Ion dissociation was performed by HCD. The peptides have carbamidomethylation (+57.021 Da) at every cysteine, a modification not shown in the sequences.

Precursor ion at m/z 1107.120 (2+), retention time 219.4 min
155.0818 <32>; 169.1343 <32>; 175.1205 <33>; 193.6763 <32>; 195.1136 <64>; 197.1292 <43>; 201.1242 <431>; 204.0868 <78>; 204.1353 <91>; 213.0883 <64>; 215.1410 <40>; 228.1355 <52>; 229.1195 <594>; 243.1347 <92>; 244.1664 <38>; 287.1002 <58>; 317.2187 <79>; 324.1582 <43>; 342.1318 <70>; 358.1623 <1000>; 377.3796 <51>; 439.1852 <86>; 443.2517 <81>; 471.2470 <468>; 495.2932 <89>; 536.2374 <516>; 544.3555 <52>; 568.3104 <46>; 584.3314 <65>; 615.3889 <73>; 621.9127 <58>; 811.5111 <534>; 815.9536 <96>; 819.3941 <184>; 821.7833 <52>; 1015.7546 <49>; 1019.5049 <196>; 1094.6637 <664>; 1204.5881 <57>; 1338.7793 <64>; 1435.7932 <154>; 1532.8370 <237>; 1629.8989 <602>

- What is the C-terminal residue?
  Lysine, K.

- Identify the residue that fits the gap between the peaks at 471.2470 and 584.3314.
  Between the peaks lies a gap of 113.0844, matching leucine or isoleucine (L/I), for which the residue mass is 113.0841.

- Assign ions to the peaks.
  [(169.1343, "int. VP-CO"), (195.1136, "int. PP"), (197.1292, "int. VP"), (201.1242, "a2"), (204.1353, "y2"), (213.0883, "int. DP"), (215.1410, "int. LE-CO"), (228.1355, "int. LN"), (229.1195, "b2"), (243.1347, "int. LE"), (317.2187, "y3"), (324.1582, "int. PPE"), (342.1318, "int. PED"), (358.1623, "b3"), (439.1852, "int. PPED"), (443.2517, "a4"), (471.2470, "b4"), (495.2932, "int. PVALN"), (536.2374, "int. PPPED"), (544.3555, "y5"), (584.3314, "b5"), (615.3889, "y6"), (811.5111, "y8"), (1094.6637, "y11"), (1435.7932, "y14"), (1532.8370, "y15"), (1629.8989, "y16")]

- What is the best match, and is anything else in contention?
  N[Deamidated]LEILPPPEDPSVPVALNIGK
Confidence: 90%

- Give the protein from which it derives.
  ATP-dependent RNA helicase A (DHX9, Q08211), residues 294 to 314.

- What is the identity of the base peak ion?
  m/z 358.1623 is b3: the first 3 residues (NLE), charge 1+.

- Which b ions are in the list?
  b2, b3, b4 and b5.

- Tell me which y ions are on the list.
  y2, y3, y5, y6, y8, y11, y14, y15 and y16.